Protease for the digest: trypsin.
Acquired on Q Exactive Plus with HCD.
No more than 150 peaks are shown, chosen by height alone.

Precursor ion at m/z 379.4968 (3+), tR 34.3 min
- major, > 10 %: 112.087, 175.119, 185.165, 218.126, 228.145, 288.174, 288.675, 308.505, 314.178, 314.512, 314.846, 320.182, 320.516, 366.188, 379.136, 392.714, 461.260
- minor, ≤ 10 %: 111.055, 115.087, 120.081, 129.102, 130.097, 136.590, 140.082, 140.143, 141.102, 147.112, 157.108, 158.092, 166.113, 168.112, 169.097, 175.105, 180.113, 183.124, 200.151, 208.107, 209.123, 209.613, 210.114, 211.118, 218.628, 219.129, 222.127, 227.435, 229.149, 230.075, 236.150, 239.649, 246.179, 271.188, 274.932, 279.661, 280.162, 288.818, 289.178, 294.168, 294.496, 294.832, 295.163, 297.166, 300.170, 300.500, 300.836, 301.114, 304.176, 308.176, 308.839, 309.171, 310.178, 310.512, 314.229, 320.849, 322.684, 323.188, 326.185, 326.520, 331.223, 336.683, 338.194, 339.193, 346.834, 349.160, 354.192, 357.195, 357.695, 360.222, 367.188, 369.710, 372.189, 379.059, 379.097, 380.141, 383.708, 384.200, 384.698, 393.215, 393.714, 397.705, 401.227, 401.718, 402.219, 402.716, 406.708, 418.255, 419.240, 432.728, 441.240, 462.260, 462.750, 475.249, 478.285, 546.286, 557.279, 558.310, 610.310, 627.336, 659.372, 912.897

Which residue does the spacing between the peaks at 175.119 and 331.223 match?
The difference is 156.104, which corresponds to arginine (R), residue mass 156.101.

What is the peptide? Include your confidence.
  RAS(+79.97)S(+79.97)PFRR (0.99)

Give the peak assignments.
imm R-NH3 (112.087), imm F (120.081), y1-H2O+ (157.108), y1-NH3+ (158.092), y2++ (166.113), y1+ (175.119), a2+ (200.151), b2-NH3+ (211.118), b2+ (228.145), b2+ M+1 (229.149), y3++ (239.649), y4-NH3++ (279.661), y4-NH3++ M+1 (280.162), y4++ (288.174), y4++ M+1 (288.675), y4++ M+2 (289.178), b3-H3PO4+ (297.166), y5-H3PO4++ (322.684), y5-H3PO4++ M+1 (323.188), y2+ (331.223), precursor-H3PO4+++ (346.834), int(PFR) (401.227), y3-NH3+ (461.260), y3-NH3+ M+1 (462.260), y3+ (478.285), y4-NH3+ (558.310)

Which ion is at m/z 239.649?
The ion y3++ gives the peak at m/z 239.649; it corresponds to the last 3 residues (FRR), charge 2+.